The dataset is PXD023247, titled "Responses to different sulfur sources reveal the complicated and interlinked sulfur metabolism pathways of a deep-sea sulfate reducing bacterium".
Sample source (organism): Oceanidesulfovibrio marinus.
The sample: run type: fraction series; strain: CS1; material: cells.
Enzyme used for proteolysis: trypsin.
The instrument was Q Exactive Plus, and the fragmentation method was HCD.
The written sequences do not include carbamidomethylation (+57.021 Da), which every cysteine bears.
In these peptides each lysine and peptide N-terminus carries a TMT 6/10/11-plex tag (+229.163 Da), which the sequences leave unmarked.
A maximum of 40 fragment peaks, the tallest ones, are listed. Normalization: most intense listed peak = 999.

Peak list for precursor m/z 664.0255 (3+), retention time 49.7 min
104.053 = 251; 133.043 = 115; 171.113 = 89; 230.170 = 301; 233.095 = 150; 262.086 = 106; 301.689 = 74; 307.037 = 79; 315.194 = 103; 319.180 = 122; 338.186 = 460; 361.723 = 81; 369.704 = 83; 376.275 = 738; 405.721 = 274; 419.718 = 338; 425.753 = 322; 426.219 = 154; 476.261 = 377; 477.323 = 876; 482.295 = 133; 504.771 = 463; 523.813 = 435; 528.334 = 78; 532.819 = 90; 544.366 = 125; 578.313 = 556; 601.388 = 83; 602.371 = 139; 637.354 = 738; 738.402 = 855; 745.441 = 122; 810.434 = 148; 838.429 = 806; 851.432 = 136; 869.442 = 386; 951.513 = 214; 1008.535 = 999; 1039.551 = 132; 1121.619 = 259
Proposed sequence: SFGGPYLGLMTCTK [near certain]
Modifications: only the fixed ones
Molecular formula: C84[13C]8H146N18[15N]2O24S2
Theoretical neutral mass: 1989.0469 Da
Precursor error: +3.9 ppm
Bond coverage: 9 of 13
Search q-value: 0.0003
Taxon: Oceanidesulfovibrio marinus
Observed mass: 1989.055 Da
Termini: one end was not made by the enzyme
Order not shown by the fragments: S1-G4, P5-Y6
Fragment ions: 104.05 [M immonium], 133.04 [C(cam) immonium], 171.11 [internal LG], 230.17 [cleaved tag], 233.10 [internal MT], 262.09 [internal TC], 319.18 [y3++], 369.70 [y4++], 376.28 [y1], 426.22 [y5-H2O++], 477.32 [y2], 578.31 [b4], 637.35 [y3], 738.40 [y4], 810.43 [a6], 838.43 [b6], 851.43 [y5-H2O], 869.44 [y5], 951.51 [b7], 1008.54 [b8], 1039.55 [y7], 1121.62 [b9]